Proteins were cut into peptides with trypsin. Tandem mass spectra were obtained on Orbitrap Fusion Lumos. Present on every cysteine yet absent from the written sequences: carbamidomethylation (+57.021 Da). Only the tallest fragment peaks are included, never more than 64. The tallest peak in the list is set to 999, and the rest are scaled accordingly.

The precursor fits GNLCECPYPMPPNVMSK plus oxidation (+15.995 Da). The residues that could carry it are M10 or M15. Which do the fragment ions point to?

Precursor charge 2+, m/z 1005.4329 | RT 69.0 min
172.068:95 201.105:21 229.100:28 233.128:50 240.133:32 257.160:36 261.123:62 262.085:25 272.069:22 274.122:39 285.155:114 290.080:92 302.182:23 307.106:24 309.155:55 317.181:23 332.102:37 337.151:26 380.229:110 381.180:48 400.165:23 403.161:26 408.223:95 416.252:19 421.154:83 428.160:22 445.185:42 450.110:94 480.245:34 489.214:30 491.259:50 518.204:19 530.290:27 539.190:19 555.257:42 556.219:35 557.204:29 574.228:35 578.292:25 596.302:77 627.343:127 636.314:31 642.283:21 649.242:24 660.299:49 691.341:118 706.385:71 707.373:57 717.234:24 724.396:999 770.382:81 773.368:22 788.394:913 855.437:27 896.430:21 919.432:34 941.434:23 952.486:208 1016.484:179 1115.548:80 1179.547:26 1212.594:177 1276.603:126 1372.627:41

The modification is on M15: GNLCECPYPMPPNVM[+15.9949]SK. A fit to y3 at 381.180, y6 at 691.341 and y7 at 788.394 is obtained with M15 and not with M10.

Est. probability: 99%
Marked peaks: 724.396: y7-CH4SO; 788.394: y7; 952.486: y9-CH4SO; 1016.484: y9; 627.343: y6-CH4SO; 1276.603: y11; 691.341: y6; 285.155: b3; 408.223: internal PPNV; 450.110: internal CEC; 421.154: internal CPY; 770.382: y7-H2O; 1115.548: y10-CH4SO; 309.155: internal PPN; 381.180: y3; 555.257: internal PPNVM[+15.9949]; 445.185: b4; 1372.627: y12-CH4SO; 257.160: a3; 556.219: b5-H2O; 574.228: b5; 480.245: y4; 919.432: y8; 636.314: internal PMPPNV; 489.214: internal PYPM; 557.204: b5-NH3; 530.290: y5-CH4SO; 855.437: y8-CH4SO; 403.161: internal LCE; 1179.547: y10; 717.234: b6-NH3; 317.181: y3-CH4SO; 428.160: b4-NH3; 518.204: internal CPYP